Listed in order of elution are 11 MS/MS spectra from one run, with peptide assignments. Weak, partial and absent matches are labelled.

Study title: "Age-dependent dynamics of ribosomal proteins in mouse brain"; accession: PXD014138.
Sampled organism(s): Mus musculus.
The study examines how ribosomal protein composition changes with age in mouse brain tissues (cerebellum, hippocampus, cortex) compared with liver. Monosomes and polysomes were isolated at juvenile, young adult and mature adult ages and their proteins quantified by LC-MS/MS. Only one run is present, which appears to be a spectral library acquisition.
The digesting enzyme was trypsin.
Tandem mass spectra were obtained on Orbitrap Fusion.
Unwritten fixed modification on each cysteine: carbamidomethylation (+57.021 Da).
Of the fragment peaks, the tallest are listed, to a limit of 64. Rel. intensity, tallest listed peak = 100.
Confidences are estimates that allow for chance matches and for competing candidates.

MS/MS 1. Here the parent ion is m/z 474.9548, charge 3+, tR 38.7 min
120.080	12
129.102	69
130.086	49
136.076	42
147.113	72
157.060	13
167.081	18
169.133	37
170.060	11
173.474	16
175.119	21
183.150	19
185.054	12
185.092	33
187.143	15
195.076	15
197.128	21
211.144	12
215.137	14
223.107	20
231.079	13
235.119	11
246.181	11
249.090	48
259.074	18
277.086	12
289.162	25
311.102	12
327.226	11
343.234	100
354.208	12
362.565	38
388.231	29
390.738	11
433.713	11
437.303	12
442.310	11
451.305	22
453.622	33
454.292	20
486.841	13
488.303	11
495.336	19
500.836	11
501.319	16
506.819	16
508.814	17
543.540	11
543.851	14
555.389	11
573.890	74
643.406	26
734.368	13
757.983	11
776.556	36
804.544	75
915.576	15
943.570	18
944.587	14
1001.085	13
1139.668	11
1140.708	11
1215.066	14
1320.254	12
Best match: M[+15.9949]EPLRKPLVPVK
Est. probability: 0.99
Modified residues: oxidation on M1
Matched intensity: 35%
Fragment assignments: 129.102 -> y1-H2O; 130.086 -> y1-NH3; 147.113 -> y1; 246.181 -> y2; 249.090 -> a2; 259.074 -> b2-H2O; 277.086 -> b2; 343.234 -> y3; 442.310 -> y4; 453.622 -> precursor-CH4SO^3; 555.389 -> y5; 573.890 -> y10^2

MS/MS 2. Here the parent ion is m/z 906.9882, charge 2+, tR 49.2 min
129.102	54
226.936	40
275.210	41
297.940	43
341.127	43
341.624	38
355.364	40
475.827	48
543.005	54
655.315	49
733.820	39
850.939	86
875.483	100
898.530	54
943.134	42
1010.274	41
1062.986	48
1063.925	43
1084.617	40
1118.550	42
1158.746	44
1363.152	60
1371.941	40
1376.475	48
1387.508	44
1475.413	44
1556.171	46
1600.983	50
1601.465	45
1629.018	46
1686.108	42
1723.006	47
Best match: LPM[+15.9949]NKEWPANLDLKK
Est. probability: 0.60
Fragment assignments: 129.102 -> y1-H2O; 275.210 -> y2; 898.530 -> y8; 1084.617 -> y9

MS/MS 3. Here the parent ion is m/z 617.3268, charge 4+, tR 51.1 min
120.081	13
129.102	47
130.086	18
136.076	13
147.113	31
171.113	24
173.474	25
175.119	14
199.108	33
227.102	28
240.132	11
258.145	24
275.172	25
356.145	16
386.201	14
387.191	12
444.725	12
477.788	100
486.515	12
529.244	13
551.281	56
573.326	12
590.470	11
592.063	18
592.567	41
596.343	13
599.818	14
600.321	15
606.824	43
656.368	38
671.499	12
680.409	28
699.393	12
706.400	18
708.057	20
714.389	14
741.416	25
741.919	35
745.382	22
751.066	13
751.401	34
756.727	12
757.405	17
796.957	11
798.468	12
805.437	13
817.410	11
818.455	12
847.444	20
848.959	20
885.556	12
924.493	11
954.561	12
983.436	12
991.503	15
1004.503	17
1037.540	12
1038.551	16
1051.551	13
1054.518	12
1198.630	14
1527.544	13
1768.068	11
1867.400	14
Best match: TPEEGKQSQAVIEDARLPLEQK
Est. probability: 0.90
Modified residues: none
Matched intensity: 44%
Protein: Ras GTPase-activating-like protein IQGAP2 (Iqgap2, Q3UQ44)
Taxon: Mus musculus
Fragment assignments: 129.102 -> y1-H2O; 130.086 -> y1-NH3; 147.113 -> y1; 171.113 -> a2; 199.108 -> b2; 258.145 -> y2-NH3; 275.172 -> y2; 356.145 -> internal-PEE; 386.201 -> y3-H2O; 387.191 -> y3-NH3; 477.788 -> y8^2; 592.063 -> y21^4; 596.343 -> y5-H2O; 599.818 -> y10^2; 600.321 -> y10^2 iso1; 656.368 -> y11^2; 741.416 -> y13^2; 741.919 -> y13^2 iso1; 756.727 -> y20^3; 805.437 -> y14^2; 848.959 -> y15^2; 954.561 -> y8; 1198.630 -> y10

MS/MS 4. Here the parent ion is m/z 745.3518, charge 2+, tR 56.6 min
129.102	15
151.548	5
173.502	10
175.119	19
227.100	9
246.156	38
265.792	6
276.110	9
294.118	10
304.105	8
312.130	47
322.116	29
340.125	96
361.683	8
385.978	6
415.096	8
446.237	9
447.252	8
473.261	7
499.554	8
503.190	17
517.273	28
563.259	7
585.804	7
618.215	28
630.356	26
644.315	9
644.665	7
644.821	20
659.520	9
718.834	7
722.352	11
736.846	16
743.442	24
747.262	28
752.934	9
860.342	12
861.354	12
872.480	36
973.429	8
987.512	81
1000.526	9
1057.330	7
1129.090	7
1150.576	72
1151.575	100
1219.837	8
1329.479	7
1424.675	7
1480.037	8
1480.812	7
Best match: IDCNLIEDNVER
Est. probability: 0.35
Fragment assignments: 175.119 -> y1; 503.190 -> b4; 517.273 -> y4; 973.429 -> b8; 987.512 -> y8

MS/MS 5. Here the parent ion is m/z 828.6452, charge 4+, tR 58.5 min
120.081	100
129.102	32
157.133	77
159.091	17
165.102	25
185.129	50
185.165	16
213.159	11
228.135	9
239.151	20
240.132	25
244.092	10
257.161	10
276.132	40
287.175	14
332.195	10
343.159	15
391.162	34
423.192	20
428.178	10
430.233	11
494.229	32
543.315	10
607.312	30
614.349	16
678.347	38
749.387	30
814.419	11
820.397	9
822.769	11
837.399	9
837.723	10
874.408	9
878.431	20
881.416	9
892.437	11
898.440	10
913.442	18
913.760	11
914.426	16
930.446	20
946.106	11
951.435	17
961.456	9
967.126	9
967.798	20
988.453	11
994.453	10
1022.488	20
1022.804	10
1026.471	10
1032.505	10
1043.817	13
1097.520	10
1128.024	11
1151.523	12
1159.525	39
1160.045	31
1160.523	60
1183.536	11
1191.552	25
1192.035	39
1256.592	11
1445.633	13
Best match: ALFQDVQKPSQDEWGKTQEAM[+15.9949]EAALAM[+15.9949]EK
Est. probability: 0.90
Modified residues: oxidation on M21 and oxidation on M27
Matched intensity: 50%
Fragment assignments: 120.081 -> imm(F); 129.102 -> y1-H2O; 157.133 -> a2; 159.091 -> imm(W); 185.129 -> b2; 332.195 -> b3; 343.159 -> internal-QDV; 391.162 -> internal-FQD; 423.192 -> y3; 428.178 -> internal-PSQD; 430.233 -> y4-CH4SO; 494.229 -> y4; 543.315 -> y5-CH4SO; 607.312 -> y5; 614.349 -> y6-CH4SO; 678.347 -> y6; 749.387 -> y7; 820.397 -> y15^2; 837.399 -> y22^3; 878.431 -> y8; 913.442 -> y16^2; 951.435 -> y25^3; 1026.471 -> y18-H2O^2; 1032.505 -> y10-CH4SO; 1191.552 -> y21^2

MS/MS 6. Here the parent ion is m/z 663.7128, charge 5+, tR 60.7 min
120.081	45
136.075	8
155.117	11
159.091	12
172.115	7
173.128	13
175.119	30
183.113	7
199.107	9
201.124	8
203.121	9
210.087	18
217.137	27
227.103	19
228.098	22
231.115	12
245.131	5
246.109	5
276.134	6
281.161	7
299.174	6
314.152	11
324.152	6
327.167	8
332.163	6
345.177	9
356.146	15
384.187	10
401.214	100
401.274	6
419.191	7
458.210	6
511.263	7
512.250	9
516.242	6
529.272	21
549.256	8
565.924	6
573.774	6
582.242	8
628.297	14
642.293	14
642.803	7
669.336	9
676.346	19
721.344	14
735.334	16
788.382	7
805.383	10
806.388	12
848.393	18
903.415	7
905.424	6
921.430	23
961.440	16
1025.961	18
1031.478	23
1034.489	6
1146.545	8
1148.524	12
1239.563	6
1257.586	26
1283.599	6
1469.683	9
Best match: GSTVMIPSYALHHDPQHWPEPEEFQPER
Est. probability: 0.90
Modified residues: none
Matched intensity: 67%
Protein: Cytochrome P450 3A41 (Cyp3a41a, Q9JMA7)
Taxon: Mus musculus
Fragment assignments: 120.081 -> imm(F); 136.075 -> imm(Y); 159.091 -> imm(W); 173.128 -> internal-TV-CO; 175.119 -> y1; 183.113 -> internal-TV-H2O; 199.107 -> internal-PE-CO; 201.124 -> internal-TV; 203.121 -> internal-VM-CO; 217.137 -> internal-MI-CO; 227.103 -> internal-PE; 228.098 -> b3-H2O; 231.115 -> internal-VM; 245.131 -> internal-MI; 246.109 -> b3; 276.134 -> internal-FQ; 314.152 -> internal-TVM-H2O; 327.167 -> b4-H2O; 332.163 -> internal-TVM; 345.177 -> b4; 356.146 -> internal-EPE; 384.187 -> y3-NH3; 401.214 -> y3; 419.191 -> internal-PSYA; 458.210 -> b5-H2O; 511.263 -> y4-H2O; 512.250 -> y4-NH3; 516.242 -> y8^2; 529.272 -> y4; 549.256 -> internal-PQHW; 582.242 -> internal-PEPEE; 669.336 -> internal-PSYALH; 676.346 -> y5; 805.383 -> y6; 903.415 -> y14^2; 1031.478 -> y8; 1239.563 -> y10-H2O; 1257.586 -> y10

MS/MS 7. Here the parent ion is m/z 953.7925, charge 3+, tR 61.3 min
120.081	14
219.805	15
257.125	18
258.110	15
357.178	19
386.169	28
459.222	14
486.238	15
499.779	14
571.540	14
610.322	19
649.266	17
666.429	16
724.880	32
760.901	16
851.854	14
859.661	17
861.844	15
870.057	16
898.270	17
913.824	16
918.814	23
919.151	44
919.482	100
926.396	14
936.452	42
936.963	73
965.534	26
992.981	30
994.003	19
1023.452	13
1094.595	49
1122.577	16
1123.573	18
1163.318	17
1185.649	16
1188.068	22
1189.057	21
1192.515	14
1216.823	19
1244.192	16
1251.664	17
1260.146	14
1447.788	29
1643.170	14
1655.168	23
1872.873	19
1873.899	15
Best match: GAQEVFNELPCEYVEPHELREVSK
Est. probability: 0.90
Modified residues: only the fixed ones
Matched intensity: 19%
Protein: Alpha-aminoadipic semialdehyde synthase, mitochondrial (Aass, Q99K67)
Taxon: Mus musculus
Fragment assignments: 120.081 -> imm(F); 257.125 -> b3; 386.169 -> b4; 936.452 -> y15^2; 992.981 -> y16^2; 1094.595 -> y9; 1188.068 -> y19^2

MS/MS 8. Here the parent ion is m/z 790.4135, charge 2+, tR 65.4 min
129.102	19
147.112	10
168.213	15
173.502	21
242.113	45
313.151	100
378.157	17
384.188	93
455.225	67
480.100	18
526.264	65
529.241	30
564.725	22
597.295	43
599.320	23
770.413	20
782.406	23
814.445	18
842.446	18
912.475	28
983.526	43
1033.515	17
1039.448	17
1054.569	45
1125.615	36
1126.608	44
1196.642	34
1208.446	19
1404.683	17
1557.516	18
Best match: no confident match

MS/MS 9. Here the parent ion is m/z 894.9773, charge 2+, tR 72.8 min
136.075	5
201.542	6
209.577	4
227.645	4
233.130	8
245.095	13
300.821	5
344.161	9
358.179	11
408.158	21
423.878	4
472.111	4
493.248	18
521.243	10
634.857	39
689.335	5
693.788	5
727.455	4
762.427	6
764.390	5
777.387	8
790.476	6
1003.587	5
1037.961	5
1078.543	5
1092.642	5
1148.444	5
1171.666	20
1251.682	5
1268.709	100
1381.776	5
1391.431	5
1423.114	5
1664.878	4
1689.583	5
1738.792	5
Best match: YPM[+15.9949]IPPAQLFQLQAR
Est. probability: 0.90
Modified residues: oxidation on M3
Matched intensity: 71%
Protein: BTB/POZ domain-containing protein 17 (Btbd17, Q9DB72)
Taxon: Mus musculus
Fragment assignments: 136.075 -> imm(Y); 233.130 -> a2; 245.095 -> internal-PM[+15.9949]; 344.161 -> b3-CH4SO; 358.179 -> internal-PM[+15.9949]I; 408.158 -> b3; 493.248 -> a4; 521.243 -> b4; 634.857 -> y11^2; 762.427 -> y6; 1171.666 -> y10; 1251.682 -> y11-NH3; 1268.709 -> y11; 1381.776 -> y12

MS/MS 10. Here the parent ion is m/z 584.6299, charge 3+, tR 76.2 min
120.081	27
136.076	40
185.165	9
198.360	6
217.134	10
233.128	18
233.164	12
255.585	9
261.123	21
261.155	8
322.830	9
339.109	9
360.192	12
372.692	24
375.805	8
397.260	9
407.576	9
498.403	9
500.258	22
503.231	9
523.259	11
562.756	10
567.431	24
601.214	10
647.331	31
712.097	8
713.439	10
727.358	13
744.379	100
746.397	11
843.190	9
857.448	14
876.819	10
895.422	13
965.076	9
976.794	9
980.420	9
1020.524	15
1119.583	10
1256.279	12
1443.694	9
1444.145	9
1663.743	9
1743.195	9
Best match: GSIDPYVYLPFGNGPR
Est. probability: 0.90
Modified residues: none
Matched intensity: 57%
Fragment assignments: 120.081 -> imm(F); 136.076 -> imm(Y); 233.128 -> internal-PY-CO; 261.123 -> internal-PY; 360.192 -> internal-PYV; 372.692 -> y7^2; 500.258 -> y5; 523.259 -> internal-PYVY; 647.331 -> y6; 727.358 -> y7-NH3; 744.379 -> y7; 857.448 -> y8; 895.422 -> b8; 1020.524 -> y9; 1119.583 -> y10

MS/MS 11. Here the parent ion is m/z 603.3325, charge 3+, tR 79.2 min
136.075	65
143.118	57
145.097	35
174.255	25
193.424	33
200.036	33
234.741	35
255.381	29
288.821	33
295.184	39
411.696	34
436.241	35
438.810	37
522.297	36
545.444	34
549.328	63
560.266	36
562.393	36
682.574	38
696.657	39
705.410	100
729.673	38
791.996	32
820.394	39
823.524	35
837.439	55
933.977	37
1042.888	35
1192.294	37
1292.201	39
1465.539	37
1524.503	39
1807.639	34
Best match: AVPFSIDPYLGVISTTK
Est. probability: 0.60
Fragment assignments: 136.075 -> imm(Y); 143.118 -> a2; 436.241 -> y4; 549.328 -> y5; 705.410 -> y7